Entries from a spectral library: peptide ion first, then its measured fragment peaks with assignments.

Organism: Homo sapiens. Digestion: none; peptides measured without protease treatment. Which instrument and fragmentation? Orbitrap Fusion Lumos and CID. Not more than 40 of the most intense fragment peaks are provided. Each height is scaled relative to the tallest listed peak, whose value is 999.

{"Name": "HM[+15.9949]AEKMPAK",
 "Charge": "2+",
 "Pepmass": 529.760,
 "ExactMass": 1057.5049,
 "mz": [151.082, 178.260, 184.679, 201.214, 221.102, 246.252, 253.950, 285.101, 297.191, 315.202, 333.134, 336.088, 337.312, 357.394, 395.714, 434.213, 446.243, 456.706, 461.230, 465.712, 471.437, 479.803, 486.245, 488.752, 497.261, 497.759, 507.771, 511.753, 512.243, 561.956, 618.027, 712.450, 726.304, 744.319, 756.405, 774.419, 861.273, 902.521, 986.901, 1001.683],
 "ab": [284, 699, 37, 36, 51, 50, 35, 45, 60, 69, 35, 36, 41, 42, 38, 44, 53, 136, 219, 57, 39, 69, 38, 273, 76, 999, 37, 50, 41, 40, 45, 46, 69, 58, 55, 226, 43, 38, 47, 43],
 "label": ["", "", "", "", "b2-CH4SO+", "", "", "b2+", "y3-H2O+", "y3+", "", "", "", "", "", "", "y4+", "b8++", "y8++", "", "", "", "", "", "", "precursor-CH4SO++", "", "", "", "", "", "", "b6-H2O+", "b6+", "y7-H2O+", "y7+", "", "", "", ""]}
Est. probability: 0.99

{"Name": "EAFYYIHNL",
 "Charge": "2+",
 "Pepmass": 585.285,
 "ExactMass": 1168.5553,
 "mz": [178.255, 178.265, 201.087, 283.144, 302.150, 330.144, 348.155, 383.203, 411.711, 465.213, 483.224, 485.245, 493.208, 496.287, 511.218, 544.219, 553.276, 553.769, 562.281, 562.775, 567.228, 567.273, 567.403, 567.772, 614.329, 628.276, 642.322, 656.271, 659.351, 674.281, 745.421, 769.356, 787.365, 822.414, 906.415, 924.432, 969.483, 1020.458, 1021.446, 1039.453],
 "ab": [28, 26, 19, 18, 25, 53, 42, 254, 20, 234, 22, 136, 448, 440, 51, 22, 27, 109, 54, 103, 40, 80, 21, 86, 58, 35, 21, 299, 999, 54, 27, 109, 62, 267, 20, 20, 128, 67, 98, 18],
 "label": ["", "", "b2+", "", "", "b3-H2O+", "b3+", "y3+", "y6++", "", "a4+", "y7++", "b4-H2O+", "y4+", "b4+", "", "", "", "", "", "", "", "", "", "", "", "y5-NH3+", "b5-H2O+", "y5+", "b5+", "", "b6-H2O+", "b6+", "y6+", "b7-H2O+", "b7+", "y7+", "b8-H2O+", "b8-NH3+", ""]}
Est. probability: 0.99

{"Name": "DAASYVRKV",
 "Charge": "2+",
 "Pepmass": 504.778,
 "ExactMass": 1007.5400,
 "mz": [151.087, 159.076, 178.260, 187.072, 281.051, 282.051, 282.142, 299.061, 333.212, 376.226, 383.695, 384.271, 402.281, 411.745, 417.033, 429.144, 430.699, 438.257, 439.210, 440.203, 440.235, 447.155, 447.264, 448.215, 455.242, 473.730, 474.232, 486.250, 486.742, 487.238, 487.730, 487.793, 489.053, 543.349, 634.367, 664.414, 727.373, 751.446, 822.484, 836.418],
 "ab": [47, 51, 154, 54, 56, 67, 110, 62, 43, 95, 67, 59, 54, 232, 48, 54, 61, 54, 491, 52, 287, 65, 179, 999, 178, 51, 55, 80, 85, 116, 50, 49, 84, 186, 45, 119, 119, 211, 62, 43],
 "label": ["", "a2+", "", "b2+", "", "", "", "", "", "y6++", "", "y3-H2O+", "y3+", "y7++", "", "", "", "y8-H2O++", "", "", "", "", "y8++", "", "", "", "", "", "", "", "", "", "", "", "", "y5+", "", "y6+", "y7+", ""]}
Est. probability: 0.99

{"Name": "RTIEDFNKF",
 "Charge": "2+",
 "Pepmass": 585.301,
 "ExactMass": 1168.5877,
 "mz": [178.262, 221.092, 226.118, 284.185, 371.241, 385.269, 402.213, 439.230, 467.250, 467.348, 467.743, 485.358, 485.743, 486.235, 493.755, 494.251, 494.747, 500.283, 511.766, 538.265, 554.781, 555.292, 566.757, 567.773, 615.309, 653.339, 723.316, 731.388, 762.377, 837.362, 860.429, 876.420, 928.517, 934.476, 950.441, 951.504, 982.452, 988.487, 1004.514, 1041.599],
 "ab": [377, 388, 233, 398, 125, 262, 145, 172, 204, 147, 260, 326, 208, 249, 139, 183, 999, 258, 133, 141, 311, 271, 256, 366, 949, 177, 155, 205, 697, 181, 278, 719, 275, 386, 800, 137, 138, 172, 132, 233],
 "label": ["", "", "", "", "b3+", "", "", "", "", "", "", "", "", "", "b8-H2O++", "b8-NH3++", "", "b4+", "", "y4-NH3+", "", "y4+", "", "", "b5+", "", "", "", "b6+", "", "", "b7+", "", "", "", "", "", "", "b8+", ""]}
Est. probability: 0.99

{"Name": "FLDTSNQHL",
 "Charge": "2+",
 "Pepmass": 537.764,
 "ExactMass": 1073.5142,
 "mz": [199.180, 216.123, 227.175, 233.165, 261.159, 299.061, 301.058, 376.186, 398.682, 416.227, 455.224, 463.210, 470.257, 472.217, 477.234, 478.768, 504.108, 505.105, 511.263, 519.753, 520.138, 520.250, 520.744, 564.266, 583.355, 598.294, 699.341, 713.447, 732.415, 796.358, 814.369, 827.490, 829.422, 845.435, 846.439, 847.441, 856.455, 927.454, 956.531, 960.523],
 "ab": [38, 26, 37, 322, 192, 43, 24, 120, 21, 25, 23, 31, 34, 36, 61, 72, 49, 55, 77, 58, 41, 66, 29, 22, 20, 146, 198, 24, 23, 168, 999, 29, 23, 28, 132, 256, 30, 25, 21, 20],
 "label": ["", "", "", "a2+", "b2+", "", "", "b3+", "y7-H2O++", "", "y8-H2O++", "b8-H2O++", "", "b8++", "b4+", "", "", "", "y4+", "", "", "", "", "b5+", "", "y5+", "y6+", "", "", "y7-H2O+", "y7+", "", "", "", "", "", "", "y8+", "", ""]}
Est. probability: 0.99